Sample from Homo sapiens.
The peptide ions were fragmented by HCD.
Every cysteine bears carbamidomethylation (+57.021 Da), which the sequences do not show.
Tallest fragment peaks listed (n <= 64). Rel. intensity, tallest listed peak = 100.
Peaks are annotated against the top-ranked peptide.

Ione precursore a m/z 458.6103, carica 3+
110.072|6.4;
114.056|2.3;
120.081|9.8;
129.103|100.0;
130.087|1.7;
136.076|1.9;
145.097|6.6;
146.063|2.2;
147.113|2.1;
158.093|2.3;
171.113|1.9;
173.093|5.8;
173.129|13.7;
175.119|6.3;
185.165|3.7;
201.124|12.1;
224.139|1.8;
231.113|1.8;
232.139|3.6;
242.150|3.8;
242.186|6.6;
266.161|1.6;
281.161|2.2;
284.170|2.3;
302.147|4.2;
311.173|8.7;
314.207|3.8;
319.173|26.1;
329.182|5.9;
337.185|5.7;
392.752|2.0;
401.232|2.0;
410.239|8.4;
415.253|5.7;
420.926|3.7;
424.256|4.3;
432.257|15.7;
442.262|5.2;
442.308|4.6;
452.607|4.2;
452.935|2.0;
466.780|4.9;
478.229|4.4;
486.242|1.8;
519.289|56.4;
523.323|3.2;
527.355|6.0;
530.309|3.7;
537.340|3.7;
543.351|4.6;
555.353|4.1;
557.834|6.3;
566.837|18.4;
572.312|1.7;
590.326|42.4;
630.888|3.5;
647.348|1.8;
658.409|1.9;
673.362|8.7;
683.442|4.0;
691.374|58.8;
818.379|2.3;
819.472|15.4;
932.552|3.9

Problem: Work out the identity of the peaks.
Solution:
m/z 175.119: y(1)
m/z 232.139: y(2)
m/z 319.173: y(3)
m/z 432.257: y(4)
m/z 519.289: y(5)
m/z 590.326: y(6)
m/z 691.374: y(7)
m/z 819.472: y(8)
m/z 410.239: y(8)^2+
m/z 932.552: y(9)
m/z 466.780: y(9)^2+
m/z 523.323: y(10)^2+
m/z 566.837: y(11)^2+
m/z 630.888: y(12)^2+
m/z 420.926: y(12)^3+
m/z 114.056: b(1)
m/z 242.150: b(2)
m/z 329.182: b(3)
m/z 442.262: b(4)
m/z 555.353: b(5)
m/z 683.442: b(6)
m/z 392.752: b(7)^2+
m/z 158.093: y(1)-17
m/z 302.147: y(3)-17
m/z 572.312: y(6)-18
m/z 673.362: y(7)-18
m/z 337.185: y(7)-18^2+
m/z 401.232: y(8)-18^2+
m/z 557.834: y(11)-18^2+
m/z 224.139: b(2)-18
m/z 311.173: b(3)-18
m/z 424.256: b(4)-18
m/z 537.340: b(5)-18
m/z 527.355: a(5)
m/z 452.607: precursor-18^3+
m/z 452.935: precursor-17^3+
m/z 145.097: int(TA-28)
m/z 173.093: int(TA)
m/z 173.129: int(SL-28)
m/z 201.124: int(SL)
m/z 242.186: int(LK)
m/z 314.207: int(SLL)

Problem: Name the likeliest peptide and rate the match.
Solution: [+42.0106]-AKSLLKTASLSGR
Confidence: firm, 99%